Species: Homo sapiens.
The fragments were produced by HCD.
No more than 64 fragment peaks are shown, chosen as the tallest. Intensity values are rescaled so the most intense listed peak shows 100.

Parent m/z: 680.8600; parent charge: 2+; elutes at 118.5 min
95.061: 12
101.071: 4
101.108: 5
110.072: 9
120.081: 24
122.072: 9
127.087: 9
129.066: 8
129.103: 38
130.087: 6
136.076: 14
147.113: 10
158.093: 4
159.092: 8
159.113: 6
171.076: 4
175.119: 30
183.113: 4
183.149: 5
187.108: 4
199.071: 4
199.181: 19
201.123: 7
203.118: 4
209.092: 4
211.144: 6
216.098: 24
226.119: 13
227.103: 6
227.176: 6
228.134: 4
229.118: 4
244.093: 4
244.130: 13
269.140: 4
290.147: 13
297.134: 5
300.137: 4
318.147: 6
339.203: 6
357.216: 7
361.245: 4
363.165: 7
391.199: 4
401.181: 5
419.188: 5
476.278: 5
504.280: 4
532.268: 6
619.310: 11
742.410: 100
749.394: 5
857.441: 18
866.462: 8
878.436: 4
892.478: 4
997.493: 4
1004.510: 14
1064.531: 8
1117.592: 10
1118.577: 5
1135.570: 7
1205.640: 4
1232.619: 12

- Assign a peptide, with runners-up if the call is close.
  KDLFDPIIEDR (confident, 99%)

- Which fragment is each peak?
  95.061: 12 none
101.071: 4 none
101.108: 5 a1
110.072: 9 none
120.081: 24 imm. F
122.072: 9 none
127.087: 9 none
129.066: 8 none
129.103: 38 none
130.087: 6 none
136.076: 14 none
147.113: 10 none
158.093: 4 y1-NH3
159.092: 8 none
159.113: 6 none
171.076: 4 none
175.119: 30 y1
183.113: 4 none
183.149: 5 int PI-CO
187.108: 4 none
199.071: 4 none
199.181: 19 int II-CO
201.123: 7 int DL-CO
203.118: 4 none
209.092: 4 none
211.144: 6 int PI
216.098: 24 none
226.119: 13 b2-H2O
227.103: 6 b2-NH3
227.176: 6 int II
228.134: 4 none
229.118: 4 int DL
244.093: 4 none
244.130: 13 b2
269.140: 4 none
290.147: 13 y2
297.134: 5 none
300.137: 4 none
318.147: 6 none
339.203: 6 b3-H2O
357.216: 7 b3
361.245: 4 none
363.165: 7 none
391.199: 4 none
401.181: 5 y3-H2O
419.188: 5 y3
476.278: 5 none
504.280: 4 b4
532.268: 6 y4
619.310: 11 b5
742.410: 100 y6
749.394: 5 none
857.441: 18 y7
866.462: 8 none
878.436: 4 none
892.478: 4 none
997.493: 4 none
1004.510: 14 y8
1064.531: 8 none
1117.592: 10 y9
1118.577: 5 none
1135.570: 7 none
1205.640: 4 none
1232.619: 12 y10

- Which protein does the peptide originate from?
  Creatine kinase B-type (CKB, P12277), residues 86 to 96.